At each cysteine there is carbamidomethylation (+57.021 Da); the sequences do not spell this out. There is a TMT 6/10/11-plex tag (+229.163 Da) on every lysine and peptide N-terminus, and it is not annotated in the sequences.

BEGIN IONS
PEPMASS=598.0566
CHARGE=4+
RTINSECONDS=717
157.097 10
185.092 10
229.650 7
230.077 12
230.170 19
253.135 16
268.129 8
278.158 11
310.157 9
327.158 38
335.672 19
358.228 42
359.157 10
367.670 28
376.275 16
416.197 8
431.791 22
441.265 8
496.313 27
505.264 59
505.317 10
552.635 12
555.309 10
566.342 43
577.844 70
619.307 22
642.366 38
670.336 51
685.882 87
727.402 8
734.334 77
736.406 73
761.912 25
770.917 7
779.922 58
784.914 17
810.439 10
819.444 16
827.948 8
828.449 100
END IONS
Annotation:
m/z 376.28: y1 +K
m/z 505.32: y2 +E
m/z 431.79: y3^2 +K
m/z 496.31: y4^2 +E
m/z 577.84: y5^2 +Y
m/z 642.37: y6^2 +E
m/z 685.88: y7^2 +S
m/z 736.41: y8^2 +T
m/z 779.92: y9^2 +S
m/z 828.45: y10^2 +P
m/z 552.64: y10^3
m/z 358.23: b2 +GA
m/z 505.26: b3 +M[Oxidation]
m/z 619.31: b4 +N
m/z 734.33: b5 +D
m/z 727.40: y8-H2O^2
m/z 770.92: y9-H2O^2
m/z 819.44: y10-H2O^2
m/z 441.27: b3-CH4SO
m/z 555.31: b4-CH4SO
m/z 670.34: b5-CH4SO
m/z 157.10: internal PS-CO
m/z 185.09: internal PS
m/z 230.08: internal ND
m/z 230.17: whole tag
Leading candidate: GAM[Oxidation]NDPSTSEYEKEK (high)
Modifications: oxidation on M3
Precursor error: -4.8 ppm
Share of listed intensity explained: 77%
Bond coverage: 13 of 14
Neutral mass: 2388.197 Da

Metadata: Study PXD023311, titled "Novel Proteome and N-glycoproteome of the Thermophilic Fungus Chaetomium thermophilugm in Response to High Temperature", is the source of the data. Origin (species): Thermochaetoides thermophila. The study asks how the thermophilic fungus Chaetomium thermophilum adapts to high temperature. Mycelia grown for 3 days at the minimum, optimum and maximum growth temperatures (30, 50 and 55 °C) were compared by TMT-labelled quantitative proteomics and HILIC-enriched N-glycoproteomics. Sample conditions: strain: CGMCC 3.17990; material: mycelium; medium: CCM medium; time: 3 days growth; temperature: 30, 50 and 55 °C mixed in one TMT set; fraction: 5. Proteins were cut into peptides with trypsin. Acquisition: HCD on Q Exactive Plus.